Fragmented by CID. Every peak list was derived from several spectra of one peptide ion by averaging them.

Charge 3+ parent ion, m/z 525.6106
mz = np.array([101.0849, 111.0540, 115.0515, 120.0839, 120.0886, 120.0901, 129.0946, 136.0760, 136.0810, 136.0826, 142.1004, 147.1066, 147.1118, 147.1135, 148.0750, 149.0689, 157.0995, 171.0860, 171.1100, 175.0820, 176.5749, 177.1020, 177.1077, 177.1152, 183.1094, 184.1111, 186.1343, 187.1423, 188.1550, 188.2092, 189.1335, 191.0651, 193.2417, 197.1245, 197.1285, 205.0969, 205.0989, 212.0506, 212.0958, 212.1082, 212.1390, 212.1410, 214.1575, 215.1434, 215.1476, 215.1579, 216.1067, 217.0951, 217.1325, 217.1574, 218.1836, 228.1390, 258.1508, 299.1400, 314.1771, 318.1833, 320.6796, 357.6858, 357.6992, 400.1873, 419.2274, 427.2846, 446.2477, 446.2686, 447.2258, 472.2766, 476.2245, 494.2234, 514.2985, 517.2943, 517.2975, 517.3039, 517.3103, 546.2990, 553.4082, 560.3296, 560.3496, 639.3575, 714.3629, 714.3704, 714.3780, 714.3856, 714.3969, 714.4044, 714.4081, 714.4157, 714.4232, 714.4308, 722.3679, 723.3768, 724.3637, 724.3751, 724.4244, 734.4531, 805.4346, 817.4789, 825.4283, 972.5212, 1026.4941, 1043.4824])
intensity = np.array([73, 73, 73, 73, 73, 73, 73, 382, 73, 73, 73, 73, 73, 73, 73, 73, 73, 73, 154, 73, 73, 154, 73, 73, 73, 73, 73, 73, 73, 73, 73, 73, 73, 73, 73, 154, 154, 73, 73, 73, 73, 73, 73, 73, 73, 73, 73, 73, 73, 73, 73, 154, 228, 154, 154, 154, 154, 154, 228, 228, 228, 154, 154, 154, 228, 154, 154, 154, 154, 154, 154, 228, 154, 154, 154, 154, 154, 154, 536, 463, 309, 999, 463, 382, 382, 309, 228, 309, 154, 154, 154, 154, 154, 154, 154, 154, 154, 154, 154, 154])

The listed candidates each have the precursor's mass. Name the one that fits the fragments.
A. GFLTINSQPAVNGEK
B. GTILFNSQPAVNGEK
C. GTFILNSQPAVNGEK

It is A, GFLTINSQPAVNGEK.

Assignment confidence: very strong
Ions assigned: 147.1135 (y1 +K); 447.2258 (y4 +NGE); 546.2990 (y5 +V); 714.3780 (y7 +PA); 357.6992 (y7++); 1043.4824 (y10 +NSQ); 205.0969 (b2 +GF); 318.1833 (b3 +L); 419.2274 (b4 +T); 258.1508 (y2-H2O); 825.4283 (y8-NH3); 1026.4941 (y10-NH3); 514.2985 (b5-H2O); 177.1020 (a2)